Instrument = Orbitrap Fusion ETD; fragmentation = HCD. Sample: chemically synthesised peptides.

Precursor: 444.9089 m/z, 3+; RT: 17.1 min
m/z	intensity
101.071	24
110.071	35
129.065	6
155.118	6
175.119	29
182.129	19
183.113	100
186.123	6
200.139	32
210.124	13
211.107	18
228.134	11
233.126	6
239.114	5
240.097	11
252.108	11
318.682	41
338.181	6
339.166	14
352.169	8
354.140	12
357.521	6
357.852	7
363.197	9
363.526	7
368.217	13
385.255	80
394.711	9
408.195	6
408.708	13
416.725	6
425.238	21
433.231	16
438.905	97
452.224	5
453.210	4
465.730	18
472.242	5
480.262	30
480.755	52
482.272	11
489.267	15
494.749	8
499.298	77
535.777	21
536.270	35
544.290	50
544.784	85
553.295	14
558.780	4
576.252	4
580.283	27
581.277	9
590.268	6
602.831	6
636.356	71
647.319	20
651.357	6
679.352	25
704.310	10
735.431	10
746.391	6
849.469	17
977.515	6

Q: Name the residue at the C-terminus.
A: Arginine (R)

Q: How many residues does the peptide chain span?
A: Residue count: 11.

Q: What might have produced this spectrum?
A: QVQQNVHNPIR
Estimated confidence: almost certain, 99%

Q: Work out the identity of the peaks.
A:
* 101.07 = a1
* 110.07 = imm. H
* 175.12 = y1
* 200.14 = a2
* 210.12 = b2-H2O
* 211.11 = b2-NH3
* 228.13 = b2
* 252.11 = internal HN
* 318.68 = y5^2+
* 338.18 = b3-H2O
* 339.17 = b3-NH3
* 368.22 = y6^2+
* 385.26 = y3
* 408.71 = b7-H2O^2+
* 416.73 = y7-NH3^2+
* 425.24 = y7^2+
* 438.91 = precursor-H2O^3+
* 465.73 = b8-H2O^2+
* 480.76 = y8-NH3^2+
* 482.27 = y4-NH3
* 489.27 = y8^2+
* 499.30 = y4
* 544.78 = y9-NH3^2+
* 553.30 = y9^2+
* 580.28 = b5-H2O
* 581.28 = b5-H2O isotope
* 602.83 = y10^2+
* 636.36 = y5
* 679.35 = b6-H2O
* 735.43 = y6
* 849.47 = y7

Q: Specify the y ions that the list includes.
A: y1, y3, y4, y5, y6, y7, y8, y9 and y10.

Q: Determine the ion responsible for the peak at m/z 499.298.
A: The m/z 499.298 peak is y4, meaning the last 4 residues (NPIR), charge 1+.

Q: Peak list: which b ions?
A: b2.

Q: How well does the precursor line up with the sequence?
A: Referenced to the computed m/z of 444.9092, the error is -0.7 ppm.